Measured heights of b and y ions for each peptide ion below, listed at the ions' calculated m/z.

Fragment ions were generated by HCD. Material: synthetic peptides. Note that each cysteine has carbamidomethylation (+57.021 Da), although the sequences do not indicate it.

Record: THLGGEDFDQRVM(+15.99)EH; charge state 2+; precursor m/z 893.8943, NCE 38
1548.675,2 [y_13]; 1435.591,3 [y_12]; 1077.478,1 [y_8]; 972.406,1 [b_9]; 815.383,5 [y_6]; 710.310,1 [b_7]; 678.321,2 [b_12²⁺]; 595.283,1 [b_6];
466.241,1 [b_5]; 432.155,2 [y_3]; 409.219,2 [b_4]; 352.198,26 [b_3]; 285.119,2 [y_2]; 239.114,100 [b_2]; 156.077,31 [y_1]

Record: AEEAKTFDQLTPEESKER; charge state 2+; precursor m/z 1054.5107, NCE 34
1707.855,6 [y_14]; 1579.760,48 [y_13]; 1478.712,35 [y_12]; 1460.690,3 [b_13]; 1331.648,32 [b_12]; 1234.595,4 [b_11]; 1216.617,46 [y_10]; 1133.547,4 [b_10];
1088.558,30 [y_9]; 1020.463,2 [b_9]; 1018.992,2 [y_17²⁺]; 975.474,49 [y_8]; 954.471,6 [y_16²⁺]; 892.405,13 [b_8]; 889.950,10 [y_15²⁺]; 874.427,100 [y_7];
854.431,15 [y_14²⁺]; 790.384,2 [y_13²⁺]; 777.378,9 [b_7]; 648.331,15 [y_5]; 630.309,24 [b_6]; 529.262,8 [b_5]; 519.289,25 [y_4]; 432.257,5 [y_3];
401.167,26 [b_4]; 330.130,53 [b_3]; 304.162,5 [y_2]; 201.087,55 [b_2]; 175.119,18 [y_1]

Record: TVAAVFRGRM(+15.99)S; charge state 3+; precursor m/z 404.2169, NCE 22
555.298,7 [y_10²⁺]; 505.764,100 [y_9²⁺]; 470.245,6 [y_8²⁺]; 201.123,9 [b_2]

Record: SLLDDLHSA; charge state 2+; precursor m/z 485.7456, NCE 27
770.368,100 [y_7]; 657.284,50 [y_6]; 542.257,12 [y_5]; 442.230,3 [y_8²⁺]; 429.234,1 [b_4]; 427.230,10 [y_4]; 385.688,12 [y_7²⁺]; 314.207,5 [b_3];
314.146,18 [y_3]; 201.123,65 [b_2]; 177.087,2 [y_2]

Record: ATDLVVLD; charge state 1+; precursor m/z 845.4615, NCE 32
599.340,21 [b_6]; 500.271,87 [b_5]; 401.203,100 [b_4]; 346.197,3 [y_3]; 288.119,82 [b_3]; 247.129,12 [y_2]; 173.092,5 [b_2]

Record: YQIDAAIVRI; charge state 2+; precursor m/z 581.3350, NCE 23
998.599,2 [y_9]; 874.467,1 [b_8]; 870.541,100 [y_8]; 775.398,3 [b_7]; 757.457,49 [y_7]; 662.314,4 [b_6]; 642.430,15 [y_6]; 591.277,4 [b_5];
571.393,15 [y_5]; 520.240,5 [b_4]; 515.788,9 [b_9²⁺]; 500.355,8 [y_4]; 499.803,7 [y_9²⁺]; 405.213,15 [b_3]; 387.271,8 [y_3]; 292.129,94 [b_2];
288.203,6 [y_2]

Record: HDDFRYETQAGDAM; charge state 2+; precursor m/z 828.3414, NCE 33
1518.617,11 [y_13]; 1435.587,11 [b_12]; 1320.560,7 [b_11]; 1288.563,12 [y_11]; 1192.502,12 [b_9]; 1141.494,5 [y_10]; 1064.443,8 [b_8]; 963.396,10 [b_7];
753.816,21 [b_13²⁺]; 718.297,100 [b_12²⁺]; 660.784,12 [b_11²⁺]; 632.273,28 [b_10²⁺]; 596.755,47 [b_9²⁺]; 532.725,9 [b_8²⁺]; 482.201,5 [b_7²⁺]; 368.120,16 [b_3];
253.093,30 [b_2]; 221.095,14 [y_2]; 150.058,23 [y_1]

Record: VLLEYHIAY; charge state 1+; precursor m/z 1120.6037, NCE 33
939.530,18 [b_8]; 908.451,2 [y_7]; 868.493,43 [b_7]; 795.367,2 [y_6]; 755.409,100 [b_6]; 666.325,8 [y_5]; 618.350,17 [b_5]; 503.261,24 [y_4];
455.286,20 [b_4]; 326.244,9 [b_3]; 213.160,12 [b_2]

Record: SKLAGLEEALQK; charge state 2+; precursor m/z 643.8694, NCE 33
1140.626,4 [b_11]; 1071.604,79 [y_10]; 1012.567,8 [b_10]; 958.520,100 [y_9]; 899.483,11 [b_9]; 887.483,73 [y_8]; 830.462,12 [y_7]; 828.446,5 [b_8];
717.378,22 [y_6]; 699.404,4 [b_7]; 600.353,12 [y_11²⁺]; 588.335,17 [y_5]; 570.361,8 [b_6]; 459.293,20 [y_4]; 457.277,5 [b_5]; 450.245,1 [b_9²⁺];
400.255,25 [b_4]; 388.255,17 [y_3]; 329.218,48 [b_3]; 275.171,17 [y_2]; 216.134,88 [b_2]; 147.113,14 [y_1]

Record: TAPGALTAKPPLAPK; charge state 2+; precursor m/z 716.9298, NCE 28
1260.767,2 [y_13]; 1189.694,4 [b_13]; 1163.715,2 [y_12]; 1035.656,5 [y_10]; 922.572,12 [y_9]; 821.524,6 [y_8]; 811.467,2 [b_9]; 750.487,5 [y_7];
683.372,1 [b_8]; 666.406,3 [y_14²⁺]; 630.887,100 [y_13²⁺]; 622.392,17 [y_6]; 612.335,1 [b_7]; 582.361,2 [y_12²⁺]; 553.850,2 [y_11²⁺]; 511.287,4 [b_6];
398.203,2 [b_5]; 315.203,3 [y_3]; 244.166,13 [y_2]; 173.092,2 [b_2]; 147.113,1 [y_1]

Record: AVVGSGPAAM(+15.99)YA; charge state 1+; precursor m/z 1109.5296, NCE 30
939.424,21 [y_10]; 857.419,22 [b_10]; 840.356,34 [y_9]; 783.334,10 [y_8]; 710.383,38 [b_9]; 696.302,63 [y_7]; 639.281,100 [y_6]; 471.256,16 [b_6];
471.191,21 [y_4]; 400.154,48 [y_3]; 171.113,12 [b_2]

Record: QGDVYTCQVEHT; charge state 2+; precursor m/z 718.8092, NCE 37
1308.552,4 [y_11]; 1136.504,4 [y_9]; 1037.436,36 [y_8]; 874.372,51 [y_7]; 824.324,4 [b_7]; 773.325,38 [y_6]; 626.269,5 [y_10²⁺]; 613.294,6 [y_5];
563.246,3 [b_5]; 485.235,29 [y_4]; 400.183,9 [b_4]; 386.167,38 [y_3]; 301.114,69 [b_3]; 257.124,100 [y_2]; 186.087,23 [b_2]